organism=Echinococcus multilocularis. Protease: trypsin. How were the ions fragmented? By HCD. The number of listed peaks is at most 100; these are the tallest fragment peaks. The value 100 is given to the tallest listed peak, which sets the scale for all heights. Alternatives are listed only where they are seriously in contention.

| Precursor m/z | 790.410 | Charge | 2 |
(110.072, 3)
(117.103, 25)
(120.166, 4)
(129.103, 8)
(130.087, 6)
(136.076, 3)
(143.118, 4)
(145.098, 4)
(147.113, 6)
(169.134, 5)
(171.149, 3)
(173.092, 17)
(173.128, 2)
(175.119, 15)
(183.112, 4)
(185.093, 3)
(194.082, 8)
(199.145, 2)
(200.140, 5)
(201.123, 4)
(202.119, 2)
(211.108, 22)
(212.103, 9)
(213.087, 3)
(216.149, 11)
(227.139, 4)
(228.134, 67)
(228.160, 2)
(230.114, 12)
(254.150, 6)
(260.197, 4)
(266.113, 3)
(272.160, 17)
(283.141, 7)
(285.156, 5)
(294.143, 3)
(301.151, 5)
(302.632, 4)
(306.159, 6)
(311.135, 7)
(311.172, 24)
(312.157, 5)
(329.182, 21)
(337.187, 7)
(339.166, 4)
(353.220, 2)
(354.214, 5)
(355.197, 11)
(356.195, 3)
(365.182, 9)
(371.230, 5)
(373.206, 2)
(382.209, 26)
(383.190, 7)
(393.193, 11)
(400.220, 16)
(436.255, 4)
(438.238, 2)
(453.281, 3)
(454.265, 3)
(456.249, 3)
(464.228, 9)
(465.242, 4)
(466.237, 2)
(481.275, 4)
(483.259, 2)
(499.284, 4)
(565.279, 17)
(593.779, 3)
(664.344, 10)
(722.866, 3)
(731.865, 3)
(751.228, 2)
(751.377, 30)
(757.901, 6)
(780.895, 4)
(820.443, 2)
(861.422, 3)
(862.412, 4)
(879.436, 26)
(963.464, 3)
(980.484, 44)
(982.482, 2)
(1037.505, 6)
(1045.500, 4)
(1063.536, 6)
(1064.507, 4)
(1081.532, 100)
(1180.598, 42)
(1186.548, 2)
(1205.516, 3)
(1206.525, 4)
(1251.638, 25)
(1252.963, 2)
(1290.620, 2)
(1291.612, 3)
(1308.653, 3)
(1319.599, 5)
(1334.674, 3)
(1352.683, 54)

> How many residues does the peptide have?
The peptide has 15 residues.

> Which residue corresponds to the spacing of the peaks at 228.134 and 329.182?
A residue mass of 101.048, that of threonine (T), matches the observed gap of 101.048.

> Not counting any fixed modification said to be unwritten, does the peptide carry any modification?
No, none.

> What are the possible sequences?
VQTAVTTQSVTASMR [99%]

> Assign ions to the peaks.
1081.532 [y10], 228.134 [b2], 1352.683 [y13], 980.484 [y9], 1180.598 [y11], 751.377 [y7], 382.209 [b4-H2O], 879.436 [y8], 1251.638 [y12], 311.172 [b3-H2O], 211.108 [b2-NH3], 329.182 [b3], 565.279 [y5], 173.092 [int(TA)], 272.160 [int(TAV)], 400.220 [b4], 175.119 [y1], 230.114 [int(QT)], 393.193 [y3], 664.344 [y6], 464.228 [y4], 212.103 [int(QT-H2O)], 383.190 [b4-NH3], 283.141 [int(QTA-H2O)], 254.150 [int(TAV-H2O)], 306.159 [y2], 301.151 [int(QTA)], 312.157 [b3-NH3], 200.140 [a2], 201.123 [int(VT)], 862.412 [y8-NH3], 1064.507 [y10-NH3], 481.275 [b5-H2O], 499.284 [b5], 145.098 [int(TA-CO)], 183.112 [int(VT-H2O)], 731.865 [y14-H2O 2+], 1334.674 [y13-H2O], 963.464 [y9-NH3], 861.422 [y8-H2O], 373.206 [int(TAVT)], 202.119 [int(QT-CO)], 173.128 [int(VT-CO)]

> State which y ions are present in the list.
y1, y2, y3, y4, y5, y6, y7, y8, y9, y10, y11, y12 and y13.